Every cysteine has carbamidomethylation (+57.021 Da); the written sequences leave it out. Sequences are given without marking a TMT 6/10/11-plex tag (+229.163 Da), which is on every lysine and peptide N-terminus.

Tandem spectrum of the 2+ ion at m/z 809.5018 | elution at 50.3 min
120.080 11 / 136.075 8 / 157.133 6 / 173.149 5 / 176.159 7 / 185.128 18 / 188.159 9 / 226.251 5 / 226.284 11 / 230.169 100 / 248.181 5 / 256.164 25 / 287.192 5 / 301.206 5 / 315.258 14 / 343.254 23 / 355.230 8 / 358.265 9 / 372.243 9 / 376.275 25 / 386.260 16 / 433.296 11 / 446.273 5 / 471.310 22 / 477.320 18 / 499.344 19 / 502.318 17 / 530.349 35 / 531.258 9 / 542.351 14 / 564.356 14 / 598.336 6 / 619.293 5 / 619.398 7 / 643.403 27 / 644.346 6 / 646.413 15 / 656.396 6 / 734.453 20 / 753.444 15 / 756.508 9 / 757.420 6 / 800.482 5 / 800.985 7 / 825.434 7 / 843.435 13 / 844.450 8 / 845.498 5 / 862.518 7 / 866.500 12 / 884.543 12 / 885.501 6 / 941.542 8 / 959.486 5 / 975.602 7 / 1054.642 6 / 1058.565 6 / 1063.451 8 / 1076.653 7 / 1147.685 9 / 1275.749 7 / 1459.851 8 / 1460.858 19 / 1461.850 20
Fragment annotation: y(1) 376.275, y(2) 477.320, y(3) 564.356, y(5) 734.453, y(6) 862.518, y(7) 975.602, y(8) 1076.653, y(9) 1147.685, y(10) 1275.749, b(1) 343.254, b(2) 471.310, b(3) 542.351, b(4) 643.403, b(6) 884.543, b(8) 1054.642, y(1)-H2O 358.265, y(6)-NH3 845.498, a(1) 315.258, p-H2O^2 800.482, p-NH3^2 800.985, intact tag 230.169
Top hit: LQATLQGLSTK
Assignment confidence: secure
Modified residues: only the fixed ones | Error: +1.4 ppm | Explained intensity: 45% | Organism: Homo sapiens

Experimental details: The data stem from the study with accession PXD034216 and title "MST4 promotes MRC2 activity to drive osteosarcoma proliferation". The sample originates from Homo sapiens. Experimental condition: strain: SaOS-2; material: osteosarcoma cells; tmt mix: MST4 overexpression and empty vector control, three replicates each. Cleaved with trypsin. The instrument was Orbitrap Fusion, and the fragmentation method was HCD.